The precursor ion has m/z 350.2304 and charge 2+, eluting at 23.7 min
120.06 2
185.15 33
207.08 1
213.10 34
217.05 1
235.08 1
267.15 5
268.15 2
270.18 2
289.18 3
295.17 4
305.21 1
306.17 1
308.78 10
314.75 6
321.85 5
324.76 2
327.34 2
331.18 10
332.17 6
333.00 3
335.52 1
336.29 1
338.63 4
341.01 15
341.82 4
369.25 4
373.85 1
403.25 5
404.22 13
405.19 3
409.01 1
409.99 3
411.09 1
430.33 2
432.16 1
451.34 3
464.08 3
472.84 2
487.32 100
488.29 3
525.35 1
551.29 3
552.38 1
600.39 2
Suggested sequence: VIGVGVR 0.95
PTMs: none | Chemical formula: C31H58N10O8 | Calculated monoisotopic mass: 698.4439 Da | Mass error: +3.3 ppm | Explained intensity: 65% | Backbone bonds with an ion: 4 of 6 | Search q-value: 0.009 | Source protein: Glycerol-3-phosphate dehydrogenase 2 (glpD2, P9WN79) | Residues: 220-226 | Observed mass: 698.446 Da
Fragment ions:
ion	m/z
a2	185.15
b2	213.10
b3	270.18
y3	331.18
prec-H2O++	341.01
b4	369.25
y4	430.33
y5	487.32
y5 M+1	488.29
y6	600.39

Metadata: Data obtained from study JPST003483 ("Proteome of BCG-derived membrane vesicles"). Source species: Mycobacterium tuberculosis variant bovis BCG. The sample: strain: BCG; material: membrane vesicles; extract: SDS-PAGE in-gel tryptic digest. Proteolysis was carried out with trypsin. The experiment used LTQ Orbitrap Velos Pro as its mass spectrometer. MS2 resolution: low (0.5 m/z tolerance).